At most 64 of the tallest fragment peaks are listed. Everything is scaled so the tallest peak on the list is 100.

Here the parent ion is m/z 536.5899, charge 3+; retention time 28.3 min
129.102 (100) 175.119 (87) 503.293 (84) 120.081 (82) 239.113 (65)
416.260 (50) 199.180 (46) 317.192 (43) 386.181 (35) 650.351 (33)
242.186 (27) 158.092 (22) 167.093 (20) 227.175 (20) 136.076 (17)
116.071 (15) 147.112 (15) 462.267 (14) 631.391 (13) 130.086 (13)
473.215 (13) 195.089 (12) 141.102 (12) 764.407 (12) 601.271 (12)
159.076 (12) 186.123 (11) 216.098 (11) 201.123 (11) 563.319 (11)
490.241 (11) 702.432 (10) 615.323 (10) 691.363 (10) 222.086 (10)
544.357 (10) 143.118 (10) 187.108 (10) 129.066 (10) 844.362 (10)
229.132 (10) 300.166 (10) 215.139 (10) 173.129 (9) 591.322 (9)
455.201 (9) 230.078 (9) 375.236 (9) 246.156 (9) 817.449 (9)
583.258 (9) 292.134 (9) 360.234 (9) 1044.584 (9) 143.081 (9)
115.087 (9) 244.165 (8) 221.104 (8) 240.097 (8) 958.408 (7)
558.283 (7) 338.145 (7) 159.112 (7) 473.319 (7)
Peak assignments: 115.087 AA-28 internal; 120.081 imm. F; 143.081 AA internal; 158.092 y1-17; 159.112 SV-28 internal; 175.119 y1; 187.108 SV internal; 216.098 SQ internal; 221.104 b2-18; 229.132 y2-17; 230.078 DN internal; 239.113 b2; 246.156 y2; 292.134 b5-18^2; 300.166 y3-17; 317.192 y3; 386.181 b3; 416.260 y4; 455.201 b4-18; 473.215 b4; 503.293 y5; 583.258 b5-18; 601.271 b5; 764.407 y7; 844.362 b7; 958.408 b8
Match: THFSQQDNFSVAAR
Estimated probability: 0.99
Monoisotopic mass: 1606.7488 Da; Precursor error: -0.6 ppm; Explained intensity: 52%; Protein: Tat proofreading chaperone DmsD (dmsD, P69854); Protein positions: 2-15; Order taken from the database: T1-H2, Q6-D7

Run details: The sample comes from Escherichia coli. Digestion was done with trypsin. The mass spectrometer used was Q Exactive, with HCD as the fragmentation method.